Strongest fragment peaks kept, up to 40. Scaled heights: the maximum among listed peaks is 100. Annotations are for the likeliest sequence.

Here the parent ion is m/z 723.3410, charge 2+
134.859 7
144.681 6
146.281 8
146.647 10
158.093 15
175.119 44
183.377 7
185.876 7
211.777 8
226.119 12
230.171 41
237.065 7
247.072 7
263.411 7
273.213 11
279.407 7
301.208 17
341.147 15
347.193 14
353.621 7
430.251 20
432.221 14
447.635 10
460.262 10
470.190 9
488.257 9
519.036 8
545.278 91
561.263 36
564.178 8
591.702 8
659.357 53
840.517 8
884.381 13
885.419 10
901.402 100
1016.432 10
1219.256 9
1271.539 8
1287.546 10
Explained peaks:
- y_1, 175.119
- y_3, 432.221
- y_4, 561.263
- y_7, 901.402
- y_8, 1016.432
- b_1, 301.208
- b_2, 430.251
- b_3, 545.278
- b_6, 885.419
- y_1-NH3, 158.093
- y_7-NH3, 884.381
- a_1, 273.213
- internal-PQ, 226.119
- internal-DPQ, 341.147
- internal-EDPQ, 470.190
- tag ion, 230.171
Possible sequences: {"[TMT6plex]-AEDPQDEQER": "confident, 99%"}
Mods: a TMT 6/10/11-plex tag on the N-terminus; Chemical formula: C55[13C]4H93N16[15N]O25; Calculated mass: 1444.6633 Da; Share of listed intensity explained: 65%; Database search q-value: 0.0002; Residues whose order the peaks leave open: P4-D6, Q8-E9

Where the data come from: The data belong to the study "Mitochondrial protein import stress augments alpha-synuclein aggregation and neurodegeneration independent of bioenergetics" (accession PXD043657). Source organism: Mus musculus. Proteins were proteolysed with trypsin. The data come from Orbitrap Fusion Lumos.